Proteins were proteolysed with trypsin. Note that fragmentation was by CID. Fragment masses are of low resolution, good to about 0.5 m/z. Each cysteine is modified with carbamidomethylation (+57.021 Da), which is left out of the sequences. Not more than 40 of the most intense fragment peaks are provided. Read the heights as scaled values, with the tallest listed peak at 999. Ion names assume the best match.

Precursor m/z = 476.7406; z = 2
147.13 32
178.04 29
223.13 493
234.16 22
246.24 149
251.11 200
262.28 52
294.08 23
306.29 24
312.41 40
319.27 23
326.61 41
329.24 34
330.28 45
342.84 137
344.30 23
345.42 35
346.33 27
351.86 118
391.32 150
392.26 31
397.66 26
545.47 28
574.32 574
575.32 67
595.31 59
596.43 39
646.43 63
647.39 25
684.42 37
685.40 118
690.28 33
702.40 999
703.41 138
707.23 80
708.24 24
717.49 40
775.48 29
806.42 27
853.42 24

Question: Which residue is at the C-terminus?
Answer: Lysine, symbol K.

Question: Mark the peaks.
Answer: y1 +K at 147.13, y2 +V at 246.24, y5 +VND at 574.32, y6 +Q at 702.40, y6^2 at 351.86, b2 +SY at 251.11, b6 at 707.23, b7 +V at 806.42, y6-H2O at 684.42, y6-NH3 at 685.40, y6-H2O^2 at 342.84, b6-NH3 at 690.28, a2 at 223.13, y6+i at 703.41, b6+i at 708.24

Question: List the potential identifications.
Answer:
  SYQVNDVK | firm

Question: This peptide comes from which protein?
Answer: Ferrochelatase (hemH, Q6MHT3, Bdellovibrio bacteriovorus), residues 16 to 23.

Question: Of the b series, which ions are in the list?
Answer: b2, b6 and b7.

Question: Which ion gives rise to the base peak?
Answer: m/z 702.40, ion y6, the last 6 residues (QVNDVK), charge 1+.

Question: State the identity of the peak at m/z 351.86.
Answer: That's y6^2 at m/z 351.86, in other words the last 6 residues (QVNDVK), charge 2+.